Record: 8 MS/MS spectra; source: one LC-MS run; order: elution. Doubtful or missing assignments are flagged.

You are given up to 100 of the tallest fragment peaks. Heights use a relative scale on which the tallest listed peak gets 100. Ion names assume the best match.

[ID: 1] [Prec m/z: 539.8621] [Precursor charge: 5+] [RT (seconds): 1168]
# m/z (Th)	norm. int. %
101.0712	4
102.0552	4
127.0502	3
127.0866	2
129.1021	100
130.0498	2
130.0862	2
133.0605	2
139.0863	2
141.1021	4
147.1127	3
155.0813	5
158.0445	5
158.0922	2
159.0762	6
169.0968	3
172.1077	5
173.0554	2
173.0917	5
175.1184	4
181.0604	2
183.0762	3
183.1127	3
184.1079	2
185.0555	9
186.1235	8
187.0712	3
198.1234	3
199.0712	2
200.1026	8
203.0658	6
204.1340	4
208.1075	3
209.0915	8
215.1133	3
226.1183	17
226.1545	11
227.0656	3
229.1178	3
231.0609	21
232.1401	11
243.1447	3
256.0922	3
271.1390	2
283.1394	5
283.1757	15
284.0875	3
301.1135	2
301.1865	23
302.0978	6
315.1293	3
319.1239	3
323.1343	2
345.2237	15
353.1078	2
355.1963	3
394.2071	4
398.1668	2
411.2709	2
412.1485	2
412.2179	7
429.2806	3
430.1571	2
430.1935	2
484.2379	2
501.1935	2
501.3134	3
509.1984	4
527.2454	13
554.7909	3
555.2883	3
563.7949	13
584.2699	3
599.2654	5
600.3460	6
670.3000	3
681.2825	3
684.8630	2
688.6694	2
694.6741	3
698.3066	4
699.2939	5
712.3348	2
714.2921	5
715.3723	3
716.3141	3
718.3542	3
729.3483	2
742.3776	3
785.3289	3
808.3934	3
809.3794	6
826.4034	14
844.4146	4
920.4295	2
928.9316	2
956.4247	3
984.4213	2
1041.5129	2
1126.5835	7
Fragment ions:
- imm Q, 101.0712
- imm E, 102.0552
- y_1-H2O, 129.1021
- y_1-NH3, 130.0862
- y_1, 147.1127
- y_2-H2O, 186.1235
- y_2, 204.1340
- b_2, 229.1178
- y_3-H2O, 283.1757
- y_3, 301.1865
- y_4-H2O, 411.2709
- y_4, 429.2806
- y_11-H2O 2+, 554.7909
- y_11-H2O 2+ M+1, 555.2883
- y_11 2+, 563.7949
- y_6, 600.3460
- y_13 2+, 684.8630
- y_19 3+, 694.6741
- y_7, 715.3723
- y_20 3+, 718.3542
- y_14 2+, 742.3776
- y_8-H2O, 826.4034
- y_8, 844.4146
- y_17 2+, 928.9316
- y_19 2+, 1041.5129
- y_11, 1126.5835
Likeliest peptide: LN[Deamidated]DAQAPKEEDN[Deamidated]NKPGKEDGNKPGK (confidence 0.75) or LN[Deamidated]DAQAPKEEDNN[Deamidated]KPGKEDGNKPGK (confidence 0.15)
Protein match: Immunoglobulin G-binding protein A (spa, P38507)
Measured neutral mass: 2694.274 Da

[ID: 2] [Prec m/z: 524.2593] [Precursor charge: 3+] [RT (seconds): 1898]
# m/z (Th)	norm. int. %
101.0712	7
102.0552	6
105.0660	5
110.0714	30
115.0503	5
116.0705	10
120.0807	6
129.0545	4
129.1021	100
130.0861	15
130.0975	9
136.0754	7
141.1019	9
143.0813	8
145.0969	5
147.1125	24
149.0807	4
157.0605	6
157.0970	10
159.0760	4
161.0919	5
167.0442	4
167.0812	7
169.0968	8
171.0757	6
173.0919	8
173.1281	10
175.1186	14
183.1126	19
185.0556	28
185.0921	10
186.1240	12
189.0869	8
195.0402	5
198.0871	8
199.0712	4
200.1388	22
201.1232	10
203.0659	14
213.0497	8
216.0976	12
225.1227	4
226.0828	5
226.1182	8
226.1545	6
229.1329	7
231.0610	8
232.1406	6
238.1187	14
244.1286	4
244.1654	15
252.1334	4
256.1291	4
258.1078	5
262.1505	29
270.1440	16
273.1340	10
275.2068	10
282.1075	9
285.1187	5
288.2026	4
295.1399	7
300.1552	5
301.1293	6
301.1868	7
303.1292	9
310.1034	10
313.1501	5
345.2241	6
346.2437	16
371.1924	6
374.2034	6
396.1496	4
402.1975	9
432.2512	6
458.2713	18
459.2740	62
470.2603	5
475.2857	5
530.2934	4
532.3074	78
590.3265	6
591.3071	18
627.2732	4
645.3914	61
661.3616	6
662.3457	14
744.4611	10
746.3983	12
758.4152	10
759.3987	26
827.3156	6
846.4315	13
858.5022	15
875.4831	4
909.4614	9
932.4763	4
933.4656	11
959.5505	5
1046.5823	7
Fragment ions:
- imm Q, 101.0712
- imm E, 102.0552
- y_1-H2O, 129.1021
- y_1-NH3, 130.0861
- y_1, 147.1125
- a_2, 185.0556
- b_2-H2O, 195.0402
- b_2, 213.0497
- int. GEA, 258.1078
- y_2, 275.2068
- a_3, 282.1075
- int. SQS-H2O, 285.1187
- int. PSQ-H2O, 295.1399
- int. LGE, 300.1552
- int. SQS, 303.1292
- b_3, 310.1034
- int. PSQ, 313.1501
- y_3, 346.2437
- int. LGEA, 371.1924
- int. STNV, 402.1975
- y_4, 475.2857
- y_5, 532.3074
- y_6, 645.3914
- y_7, 744.4611
- b_8, 827.3156
- y_8, 858.5022
- y_9, 959.5505
- y_10, 1046.5823
Likeliest peptide: D[Dehydrated]DPSQSTNVLGEAKK (confidence 0.30) or DD[Dehydrated]PSQSTNVLGEAKK (confidence 0.30) or DDPS[Dehydrated]QSTNVLGEAKK (confidence 0.25)
Protein match: Immunoglobulin G-binding protein A (spa, P38507)
Measured neutral mass: 1569.756 Da

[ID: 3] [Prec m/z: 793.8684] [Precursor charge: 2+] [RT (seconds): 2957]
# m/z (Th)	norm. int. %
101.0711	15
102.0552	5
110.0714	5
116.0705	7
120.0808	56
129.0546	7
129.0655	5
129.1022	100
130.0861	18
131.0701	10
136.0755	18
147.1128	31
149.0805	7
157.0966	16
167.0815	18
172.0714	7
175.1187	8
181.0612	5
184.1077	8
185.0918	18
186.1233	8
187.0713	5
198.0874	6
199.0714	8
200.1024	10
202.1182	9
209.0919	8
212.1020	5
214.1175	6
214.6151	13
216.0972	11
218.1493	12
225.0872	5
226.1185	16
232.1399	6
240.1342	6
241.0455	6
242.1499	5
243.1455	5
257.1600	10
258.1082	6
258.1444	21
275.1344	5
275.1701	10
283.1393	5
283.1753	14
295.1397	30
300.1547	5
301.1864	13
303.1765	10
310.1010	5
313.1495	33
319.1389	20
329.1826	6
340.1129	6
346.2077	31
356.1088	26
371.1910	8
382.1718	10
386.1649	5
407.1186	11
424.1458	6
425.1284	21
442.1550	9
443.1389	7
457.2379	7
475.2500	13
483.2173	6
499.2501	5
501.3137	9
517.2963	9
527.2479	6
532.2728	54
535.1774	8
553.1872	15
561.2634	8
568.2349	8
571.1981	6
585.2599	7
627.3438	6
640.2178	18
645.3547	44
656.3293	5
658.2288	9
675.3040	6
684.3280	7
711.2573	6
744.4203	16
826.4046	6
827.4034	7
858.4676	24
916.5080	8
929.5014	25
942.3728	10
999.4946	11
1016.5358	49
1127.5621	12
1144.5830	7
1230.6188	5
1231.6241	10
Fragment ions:
- imm Q, 101.0711
- imm E, 102.0552
- y_1-H2O, 129.1022
- y_1-NH3, 130.0861
- y_1, 147.1128
- int. PS-CO, 157.0966
- int. PS-H2O, 167.0815
- int. PS, 185.0918
- int. NV-CO, 186.1233
- int. GE, 187.0713
- int. SQ-H2O, 198.0874
- int. AQ, 200.1024
- int. NV, 214.1175
- int. SQ, 216.0972
- b_2-H2O, 241.0455
- y_2-H2O, 257.1600
- int. GEA, 258.1082
- y_2-NH3, 258.1444
- y_2, 275.1701
- int. PSQ-H2O, 295.1397
- int. LGE, 300.1547
- int. PSQ, 313.1495
- y_3-NH3, 329.1826
- y_3, 346.2077
- b_3, 356.1088
- int. LGEA, 371.1910
- int. GEAQ, 386.1649
- b_4-H2O, 425.1284
- b_4, 443.1389
- y_4-H2O, 457.2379
- y_4, 475.2500
- y_5, 532.2728
- b_5-H2O, 553.1872
- b_5, 571.1981
- int. PSQSAN, 585.2599
- y_6-H2O, 627.3438
- b_6-H2O, 640.2178
- y_6, 645.3547
- y_13-NH3 2+, 656.3293
- b_6, 658.2288
- b_7-H2O, 711.2573
- y_7, 744.4203
- y_8, 858.4676
- y_9, 929.5014
- b_9, 942.3728
- y_10, 1016.5358
- y_11-NH3, 1127.5621
- y_11, 1144.5830
- y_12, 1231.6241
Likeliest peptide: [Formyl]-DDPSQSANVLGEAQK (confidence 0.90)
Matched intensity: 64%
Protein match: Immunoglobulin G-binding protein A (spa, P38507)
Measured neutral mass: 1585.722 Da

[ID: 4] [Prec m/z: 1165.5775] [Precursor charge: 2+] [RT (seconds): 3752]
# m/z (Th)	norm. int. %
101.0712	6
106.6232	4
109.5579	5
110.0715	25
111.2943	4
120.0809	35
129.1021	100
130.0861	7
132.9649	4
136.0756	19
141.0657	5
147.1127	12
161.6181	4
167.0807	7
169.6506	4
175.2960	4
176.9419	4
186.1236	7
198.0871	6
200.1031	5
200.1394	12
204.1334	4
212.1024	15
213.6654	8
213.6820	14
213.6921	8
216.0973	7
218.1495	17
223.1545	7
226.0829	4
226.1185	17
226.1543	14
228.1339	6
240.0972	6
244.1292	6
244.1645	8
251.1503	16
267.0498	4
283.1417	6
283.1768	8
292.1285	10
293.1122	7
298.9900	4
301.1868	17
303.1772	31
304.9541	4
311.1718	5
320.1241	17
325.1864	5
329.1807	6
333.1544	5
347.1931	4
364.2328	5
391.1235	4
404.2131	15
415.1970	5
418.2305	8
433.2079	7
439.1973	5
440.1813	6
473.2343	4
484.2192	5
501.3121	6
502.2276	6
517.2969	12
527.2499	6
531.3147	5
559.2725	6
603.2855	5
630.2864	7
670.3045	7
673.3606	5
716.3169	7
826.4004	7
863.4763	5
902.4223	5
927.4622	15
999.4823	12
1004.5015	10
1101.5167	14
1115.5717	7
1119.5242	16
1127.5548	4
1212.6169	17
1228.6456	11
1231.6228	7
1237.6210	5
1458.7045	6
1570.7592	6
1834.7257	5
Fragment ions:
- imm Q, 101.0712
- imm F, 120.0809
- y_1-H2O, 129.1021
- y_1-NH3, 130.0861
- y_1, 147.1127
- y_2-H2O, 200.1394
- y_2, 218.1495
- y_3-H2O, 329.1807
- y_3, 347.1931
- y_4, 404.2131
- b_4-NH3, 415.1970
- y_5, 517.2969
- b_6-NH3, 630.2864
- b_10-NH3, 1101.5167
- y_11, 1115.5717
- y_12, 1212.6169
- y_15, 1570.7592
Likeliest peptide: NGFIQSLKDDPS[Dehydrated]QSTNVLGEAK (confidence 0.15) or NGFIQSLKDDPSQS[Dehydrated]TNVLGEAK (confidence 0.15) or NGFIQSLKDDPSQST[Dehydrated]NVLGEAK (confidence 0.10)
Measured neutral mass: 2329.140 Da

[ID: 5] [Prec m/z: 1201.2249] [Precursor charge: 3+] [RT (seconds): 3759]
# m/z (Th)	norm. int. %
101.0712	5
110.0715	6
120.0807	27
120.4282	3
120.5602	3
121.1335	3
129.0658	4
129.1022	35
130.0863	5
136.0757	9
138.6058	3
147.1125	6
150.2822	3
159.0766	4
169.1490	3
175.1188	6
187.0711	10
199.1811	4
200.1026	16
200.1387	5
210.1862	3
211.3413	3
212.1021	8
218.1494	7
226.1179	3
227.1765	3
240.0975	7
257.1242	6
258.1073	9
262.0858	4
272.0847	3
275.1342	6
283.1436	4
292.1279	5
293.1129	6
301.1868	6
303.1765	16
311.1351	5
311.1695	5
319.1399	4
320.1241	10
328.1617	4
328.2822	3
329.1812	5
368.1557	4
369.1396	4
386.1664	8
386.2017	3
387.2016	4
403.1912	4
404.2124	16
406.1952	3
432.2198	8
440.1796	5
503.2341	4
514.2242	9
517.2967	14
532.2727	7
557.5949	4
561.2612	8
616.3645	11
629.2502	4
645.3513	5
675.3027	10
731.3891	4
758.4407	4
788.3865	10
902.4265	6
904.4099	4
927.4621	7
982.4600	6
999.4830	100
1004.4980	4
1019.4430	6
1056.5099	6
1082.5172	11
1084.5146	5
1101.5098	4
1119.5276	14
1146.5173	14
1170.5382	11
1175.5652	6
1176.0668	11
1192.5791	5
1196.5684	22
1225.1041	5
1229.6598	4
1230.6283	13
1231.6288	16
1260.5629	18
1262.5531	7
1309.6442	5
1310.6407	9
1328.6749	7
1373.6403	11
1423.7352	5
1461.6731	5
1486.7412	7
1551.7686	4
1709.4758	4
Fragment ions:
- imm Q, 101.0712
- imm F, 120.0807
- imm Y, 136.0757
- a_2, 159.0766
- y_1, 175.1188
- b_2, 187.0711
- int. IL-CO, 199.1811
- int. AQ, 200.1026
- int. PN, 212.1021
- int. IL, 227.1765
- b_3-H2O, 240.0975
- int. QQ, 257.1242
- b_3, 258.1073
- int. NM[Oxidation], 262.0858
- int. YE, 293.1129
- y_2, 303.1765
- int. AQQ, 328.1617
- b_4-H2O, 368.1557
- b_4-NH3, 369.1396
- b_4, 386.1664
- int. YEI, 406.1952
- y_3, 432.2198
- int. FYE, 440.1796
- b_5, 514.2242
- y_4, 561.2612
- b_6, 629.2502
- y_5, 675.3027
- y_6, 788.3865
- y_7, 902.4265
- b_8, 904.4099
- y_8-NH3, 982.4600
- y_8, 999.4830
- b_9, 1019.4430
- y_9-CH4SO, 1082.5172
- y_9, 1146.5173
- y_19 2+, 1170.5382
- y_10-CH4SO, 1196.5684
- y_10, 1260.5629
- b_11, 1262.5531
- y_11-CH4SO, 1309.6442
- y_11, 1373.6403
- y_12, 1486.7412
- y_13-CH4SO, 1551.7686
Likeliest peptide: ADAQQN[Deamidated]KFN[Deamidated]KDQQSAFYEILNM[Oxidation]PNLNEEQR (confidence 0.90) or ADAQQN[Deamidated]KFNKDQQSAFYEILNM[Oxidation]PNLNEEQR as its M+1 isotope (confidence 0.05)
Matched intensity: 55%
Protein match: Immunoglobulin G-binding protein A (spa, P38507)
Measured neutral mass: 3600.653 Da

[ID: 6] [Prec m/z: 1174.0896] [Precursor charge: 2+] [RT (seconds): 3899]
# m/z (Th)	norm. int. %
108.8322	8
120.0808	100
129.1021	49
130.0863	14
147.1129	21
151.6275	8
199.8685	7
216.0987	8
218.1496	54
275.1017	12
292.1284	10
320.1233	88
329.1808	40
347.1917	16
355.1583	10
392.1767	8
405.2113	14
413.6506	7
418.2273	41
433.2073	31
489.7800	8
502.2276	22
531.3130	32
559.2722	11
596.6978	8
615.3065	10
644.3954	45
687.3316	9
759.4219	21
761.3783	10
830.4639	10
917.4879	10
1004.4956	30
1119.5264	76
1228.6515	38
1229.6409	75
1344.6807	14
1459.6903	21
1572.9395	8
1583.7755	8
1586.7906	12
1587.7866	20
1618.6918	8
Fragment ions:
- imm F, 120.0808
- y_1-H2O, 129.1021
- y_1-NH3, 130.0863
- y_1, 147.1129
- int. QS, 216.0987
- y_2, 218.1496
- a_3, 292.1284
- b_3, 320.1233
- y_3-H2O, 329.1808
- y_3, 347.1917
- a_4, 405.2113
- y_4, 418.2273
- b_4, 433.2073
- y_5, 531.3130
- y_6, 644.3954
- b_7, 761.3783
- b_9, 1004.4956
- b_10, 1119.5264
- y_12, 1228.6515
- y_15, 1586.7906
- y_15 M+1, 1587.7866
Likeliest peptide: N[Deamidated]GFIQSLKDDPSQSANLLAEAK (confidence 0.98)
Matched intensity: 71%
Protein match: Immunoglobulin G-binding protein A (spa, P38507)
Measured neutral mass: 2346.165 Da

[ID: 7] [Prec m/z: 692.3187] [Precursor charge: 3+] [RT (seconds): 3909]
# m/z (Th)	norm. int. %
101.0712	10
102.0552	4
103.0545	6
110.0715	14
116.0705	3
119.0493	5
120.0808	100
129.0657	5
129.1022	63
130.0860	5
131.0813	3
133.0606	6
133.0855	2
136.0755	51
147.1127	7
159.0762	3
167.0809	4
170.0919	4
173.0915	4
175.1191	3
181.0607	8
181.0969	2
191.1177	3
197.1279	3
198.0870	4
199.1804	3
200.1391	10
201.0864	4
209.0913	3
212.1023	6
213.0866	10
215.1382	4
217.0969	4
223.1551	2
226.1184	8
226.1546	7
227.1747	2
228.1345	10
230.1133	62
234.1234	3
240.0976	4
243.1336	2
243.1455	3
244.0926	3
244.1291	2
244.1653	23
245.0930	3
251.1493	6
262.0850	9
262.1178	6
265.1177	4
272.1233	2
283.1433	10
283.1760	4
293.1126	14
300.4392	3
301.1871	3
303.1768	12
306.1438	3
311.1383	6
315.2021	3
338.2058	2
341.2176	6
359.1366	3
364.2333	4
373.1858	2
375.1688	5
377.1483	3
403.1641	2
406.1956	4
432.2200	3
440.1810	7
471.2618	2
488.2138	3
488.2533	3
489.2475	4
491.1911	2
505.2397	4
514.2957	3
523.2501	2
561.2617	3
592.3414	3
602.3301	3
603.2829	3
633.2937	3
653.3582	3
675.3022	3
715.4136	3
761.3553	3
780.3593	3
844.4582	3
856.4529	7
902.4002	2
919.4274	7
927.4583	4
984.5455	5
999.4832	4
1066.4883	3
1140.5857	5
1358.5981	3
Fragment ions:
- imm Q, 101.0712
- imm E, 102.0552
- imm F, 120.0808
- y_1, 133.0606
- imm Y, 136.0755
- y_2-H2O, 212.1023
- y_2-NH3, 213.0866
- y_2, 230.1133
- a_2, 234.1234
- b_2-NH3, 245.0930
- b_2, 262.1178
- int. SAF, 306.1438
- int. ILN, 341.2176
- y_3-H2O, 359.1366
- b_3-NH3, 373.1858
- int. LNM[Oxidation], 375.1688
- y_3, 377.1483
- int. YEI, 406.1956
- int. FYE, 440.1810
- b_4-NH3, 488.2138
- int. ILNM[Oxidation], 488.2533
- y_4, 491.1911
- b_4, 505.2397
- b_5, 633.2937
- y_6-CH4SO, 653.3582
- b_6, 761.3553
- b_8-NH3, 902.4002
- b_8, 919.4274
- b_9, 1066.4883
- b_11, 1358.5981
Likeliest peptide: FNKDQQSAFYEILNM[Oxidation]PN (confidence 0.99)
Matched intensity: 46%
Protein match: Immunoglobulin G-binding protein A (spa, P38507)
Measured neutral mass: 2073.934 Da
Termini: one end was not made by the enzyme

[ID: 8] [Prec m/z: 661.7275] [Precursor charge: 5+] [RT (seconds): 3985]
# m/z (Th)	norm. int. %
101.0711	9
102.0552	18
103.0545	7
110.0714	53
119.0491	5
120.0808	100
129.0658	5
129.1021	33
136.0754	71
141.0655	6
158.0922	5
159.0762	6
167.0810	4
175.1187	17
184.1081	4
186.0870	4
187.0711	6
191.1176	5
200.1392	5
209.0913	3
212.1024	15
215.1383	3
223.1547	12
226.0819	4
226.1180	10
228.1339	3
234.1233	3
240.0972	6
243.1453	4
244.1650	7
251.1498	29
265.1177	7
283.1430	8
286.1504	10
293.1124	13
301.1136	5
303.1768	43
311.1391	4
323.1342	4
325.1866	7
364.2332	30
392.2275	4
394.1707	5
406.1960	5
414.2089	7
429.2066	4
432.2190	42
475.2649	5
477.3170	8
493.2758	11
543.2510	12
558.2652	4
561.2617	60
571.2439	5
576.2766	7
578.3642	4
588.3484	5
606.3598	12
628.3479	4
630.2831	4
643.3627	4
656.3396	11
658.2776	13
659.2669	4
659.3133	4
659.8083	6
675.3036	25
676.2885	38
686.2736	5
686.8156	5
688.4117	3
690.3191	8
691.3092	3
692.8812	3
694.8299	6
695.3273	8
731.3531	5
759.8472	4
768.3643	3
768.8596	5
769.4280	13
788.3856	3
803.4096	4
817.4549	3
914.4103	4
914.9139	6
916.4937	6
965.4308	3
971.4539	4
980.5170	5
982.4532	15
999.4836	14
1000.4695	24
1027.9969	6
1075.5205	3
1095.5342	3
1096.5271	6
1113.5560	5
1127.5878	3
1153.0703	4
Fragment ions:
- imm Q, 101.0711
- imm E, 102.0552
- imm H, 110.0714
- imm F, 120.0808
- imm Y, 136.0754
- y_1-NH3, 158.0922
- a_2, 159.0762
- y_1, 175.1187
- int. PN-CO, 184.1081
- b_2, 187.0711
- int. NL-CO, 200.1392
- int. PN, 212.1024
- int. LH-CO, 223.1547
- int. NL, 228.1339
- int. NK, 243.1453
- int. LH, 251.1498
- int. YE-CO, 265.1177
- int. FY-CO, 283.1430
- y_2-NH3, 286.1504
- int. YE, 293.1124
- b_3, 301.1136
- y_2, 303.1768
- int. FY, 311.1391
- int. LPN, 325.1866
- int. ILH, 364.2332
- int. YEI, 406.1960
- y_3-H2O, 414.2089
- b_4, 429.2066
- y_3, 432.2190
- int. ILHL, 477.3170
- int. EILH, 493.2758
- y_4-H2O, 543.2510
- b_5-H2O, 558.2652
- y_4, 561.2617
- b_5, 576.2766
- y_5-NH3, 658.2776
- b_11 2+, 659.8083
- y_5, 675.3036
- b_12-NH3 2+, 686.8156
- b_6, 690.3191
- b_12 2+, 695.3273
- b_18 3+, 731.3531
- b_13-H2O 2+, 759.8472
- b_13 2+, 768.8596
- y_6, 788.3856
- b_15 2+, 914.9139
- b_16 2+, 971.4539
- y_8-NH3, 982.4532
- y_8, 999.4836
- b_17 2+, 1027.9969
- b_9, 1075.5205
- y_9-NH3, 1095.5342
- b_18 2+, 1096.5271
- b_19 2+, 1153.0703
Likeliest peptide: ADNKFNKEQQN[Deamidated]AFYEILHLPNLNEEQR as its M+1 isotope (confidence 0.25) or ADNKFNKEQQN[Deamidated]AFYEILHLPN[Deamidated]LNEEQR (confidence 0.20) or ADNKFNKEQQN[Deamidated]AFYEILHLPNLN[Deamidated]EEQR (confidence 0.20) or ADNKFNKEQQ[Deamidated]NAFYEILHLPN[Deamidated]LNEEQR (confidence 0.10)
Measured neutral mass: 3303.601 Da (M+1 peak)

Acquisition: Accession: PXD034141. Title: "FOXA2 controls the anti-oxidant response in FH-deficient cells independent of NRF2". Sample from Mus musculus. Conditions of this sample: strain: Fh1-/- clone 1 cell line; material: cells; genotype: Fh1 knockout; treatment: normal IgG pull-down; time: 48 hours culture; extract: RIME immunoprecipitation, on-bead tryptic digest. Proteolysis was carried out with trypsin. The spectra come from Q Exactive HF, and fragmentation was by HCD.